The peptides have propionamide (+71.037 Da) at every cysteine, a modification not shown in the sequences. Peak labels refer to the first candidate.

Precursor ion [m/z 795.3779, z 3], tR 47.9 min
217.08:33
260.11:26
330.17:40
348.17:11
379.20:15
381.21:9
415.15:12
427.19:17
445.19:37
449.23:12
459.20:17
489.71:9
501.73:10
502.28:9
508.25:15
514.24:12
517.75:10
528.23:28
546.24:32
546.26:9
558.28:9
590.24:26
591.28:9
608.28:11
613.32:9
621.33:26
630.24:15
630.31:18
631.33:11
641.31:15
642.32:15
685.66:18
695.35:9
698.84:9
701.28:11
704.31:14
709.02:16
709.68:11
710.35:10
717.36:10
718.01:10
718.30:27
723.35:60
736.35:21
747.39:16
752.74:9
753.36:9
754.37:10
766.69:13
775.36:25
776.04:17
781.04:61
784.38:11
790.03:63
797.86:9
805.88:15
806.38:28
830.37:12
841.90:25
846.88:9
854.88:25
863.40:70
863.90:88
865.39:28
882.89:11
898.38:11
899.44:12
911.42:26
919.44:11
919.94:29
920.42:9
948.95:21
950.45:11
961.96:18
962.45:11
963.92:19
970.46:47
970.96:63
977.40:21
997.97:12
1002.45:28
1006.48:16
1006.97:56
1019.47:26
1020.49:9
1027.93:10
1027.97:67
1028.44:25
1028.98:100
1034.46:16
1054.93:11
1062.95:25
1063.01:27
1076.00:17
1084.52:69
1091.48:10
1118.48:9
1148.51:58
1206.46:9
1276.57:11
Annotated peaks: 379.20 [y3 +MTK], 508.25 [y4 +E], 621.33 [y5 +I], 736.35 [y6 +D], 865.39 [y7 +E], 1002.45 [y8 +H], 501.73 [y8++], 805.88 [y13++], 863.40 [y14++ +D], 919.94 [y15++ +I], 970.46 [y16++ +T], 1027.97 [y17++ +D], 1084.52 [y18++ +L], 723.35 [y18+++], 217.08 [b2 +SE], 330.17 [b3 +L], 445.19 [b4 +D], 546.24 [b5 +T], 753.36 [y12-H2O++], 854.88 [y14-NH3++], 911.42 [y15-NH3++], 961.96 [y16-NH3++], 1019.47 [y17-NH3++], 1076.00 [y18-NH3++], 427.19 [b4-H2O], 528.23 [b5-H2O], 641.31 [b6-H2O], 806.38 [y13++ iso1], 863.90 [y14++ iso1], 970.96 [y16++ iso1]
What it could be:
#1 SELDTIDSQHR[+0.9840]VHEDIEMTK: about even
#2 SELDTIDSQ[+0.9840]HRVHEDIEMTK: about even
The site of the modification is ambiguous.
From protein: Excitatory amino acid transporter 2 (SLC1A2, P43004) | Protein positions: 499-518 | Taxon: Homo sapiens

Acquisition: Biological source: Homo sapiens. Sample details: material: cerebral cortex; clinical group: Alzheimer disease; extract: sarkosyl-insoluble fraction. Proteins were cut into peptides with trypsin. Instrument | timsTOF Pro.